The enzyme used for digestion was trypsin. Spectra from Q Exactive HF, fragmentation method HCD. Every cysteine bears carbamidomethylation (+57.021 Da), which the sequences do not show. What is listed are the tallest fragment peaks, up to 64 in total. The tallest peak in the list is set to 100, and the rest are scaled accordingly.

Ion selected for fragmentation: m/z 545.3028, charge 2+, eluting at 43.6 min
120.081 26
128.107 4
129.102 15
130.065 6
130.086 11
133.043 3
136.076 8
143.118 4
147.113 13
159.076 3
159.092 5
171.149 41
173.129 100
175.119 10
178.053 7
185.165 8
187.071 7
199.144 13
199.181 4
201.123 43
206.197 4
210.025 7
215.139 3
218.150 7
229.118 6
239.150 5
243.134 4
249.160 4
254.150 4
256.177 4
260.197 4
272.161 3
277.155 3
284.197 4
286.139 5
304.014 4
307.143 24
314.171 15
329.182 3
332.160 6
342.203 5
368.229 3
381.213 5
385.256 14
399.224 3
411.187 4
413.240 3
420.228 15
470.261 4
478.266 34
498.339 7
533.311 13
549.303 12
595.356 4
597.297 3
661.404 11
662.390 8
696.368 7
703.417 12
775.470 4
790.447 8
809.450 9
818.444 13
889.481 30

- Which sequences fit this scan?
  SLADGILLCK, near certain

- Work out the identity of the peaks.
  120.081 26 unassigned
128.107 4 unassigned
129.102 15 y1-H2O
130.065 6 unassigned
130.086 11 y1-NH3
133.043 3 immonium C(cam)
136.076 8 unassigned
143.118 4 unassigned
147.113 13 y1
159.076 3 internal-AD-CO
159.092 5 unassigned
171.149 41 unassigned
173.129 100 a2
175.119 10 unassigned
178.053 7 unassigned
185.165 8 unassigned
187.071 7 internal-AD
199.144 13 unassigned
199.181 4 unassigned
201.123 43 b2
206.197 4 unassigned
210.025 7 unassigned
215.139 3 unassigned
218.150 7 unassigned
229.118 6 unassigned
239.150 5 unassigned
243.134 4 unassigned
249.160 4 unassigned
254.150 4 b3-H2O
256.177 4 unassigned
260.197 4 unassigned
272.161 3 b3
277.155 3 unassigned
284.197 4 internal-GIL
286.139 5 internal-DGI
304.014 4 unassigned
307.143 24 y2
314.171 15 unassigned
329.182 3 unassigned
332.160 6 unassigned
342.203 5 unassigned
368.229 3 unassigned
381.213 5 unassigned
385.256 14 unassigned
399.224 3 internal-DGIL
411.187 4 unassigned
413.240 3 unassigned
420.228 15 y3
470.261 4 unassigned
478.266 34 unassigned
498.339 7 unassigned
533.311 13 y4
549.303 12 unassigned
595.356 4 unassigned
597.297 3 unassigned
661.404 11 unassigned
662.390 8 unassigned
696.368 7 unassigned
703.417 12 y6
775.470 4 unassigned
790.447 8 unassigned
809.450 9 unassigned
818.444 13 y7
889.481 30 y8
Probable co-eluting peptide: VVDLLAPYAK, 2+, precursor 544.82. Ions: b2 199.14, y2 218.15, b3 314.17, y3 381.21, y4 478.27, y5 549.30, y6 662.39, y7 775.47